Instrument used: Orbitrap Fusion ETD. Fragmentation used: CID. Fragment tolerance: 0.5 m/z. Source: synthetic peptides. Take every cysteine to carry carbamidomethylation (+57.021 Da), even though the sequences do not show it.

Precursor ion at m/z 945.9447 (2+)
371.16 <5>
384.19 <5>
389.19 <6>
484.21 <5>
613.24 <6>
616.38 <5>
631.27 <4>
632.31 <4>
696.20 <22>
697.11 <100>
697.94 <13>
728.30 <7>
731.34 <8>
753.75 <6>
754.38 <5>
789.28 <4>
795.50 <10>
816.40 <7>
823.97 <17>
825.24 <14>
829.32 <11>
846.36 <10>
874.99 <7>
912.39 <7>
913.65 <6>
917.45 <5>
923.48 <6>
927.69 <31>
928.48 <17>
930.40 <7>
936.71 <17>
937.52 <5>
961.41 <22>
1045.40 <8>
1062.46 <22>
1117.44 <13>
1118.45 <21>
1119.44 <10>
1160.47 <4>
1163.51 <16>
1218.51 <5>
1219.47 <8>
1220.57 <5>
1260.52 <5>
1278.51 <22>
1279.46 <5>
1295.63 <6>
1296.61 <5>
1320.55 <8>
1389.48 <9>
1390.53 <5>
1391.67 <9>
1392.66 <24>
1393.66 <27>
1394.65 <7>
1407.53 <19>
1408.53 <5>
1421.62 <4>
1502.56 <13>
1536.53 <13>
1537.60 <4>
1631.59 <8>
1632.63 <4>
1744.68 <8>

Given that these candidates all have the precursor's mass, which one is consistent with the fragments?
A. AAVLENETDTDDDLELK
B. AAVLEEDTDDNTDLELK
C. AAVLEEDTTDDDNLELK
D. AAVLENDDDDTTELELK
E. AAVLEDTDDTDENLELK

Which one? C, AAVLEEDTTDDDNLELK. b and y ions with a match: 10 for A, 16 for B, 23 for C, 12 for D and 13 for E.

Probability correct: 99%
Matched peaks: 371.16 -> y3-H2O; 389.19 -> y3; 613.24 -> b6; 616.38 -> y5; 728.30 -> b7; 731.34 -> y6; 825.24 -> y14++; 829.32 -> b8; 846.36 -> y7; 874.99 -> y15++; 912.39 -> b9-H2O; 930.40 -> b9; 936.71 -> precursor-H2O++; 961.41 -> y8; 1062.46 -> y9; 1160.47 -> b11; 1163.51 -> y10; 1260.52 -> y11-H2O; 1278.51 -> y11; 1279.46 -> y11 M+1; 1389.48 -> b13; 1407.53 -> y12; 1408.53 -> y12 M+1; 1502.56 -> b14; 1536.53 -> y13; 1537.60 -> y13 M+1; 1631.59 -> b15; 1744.68 -> b16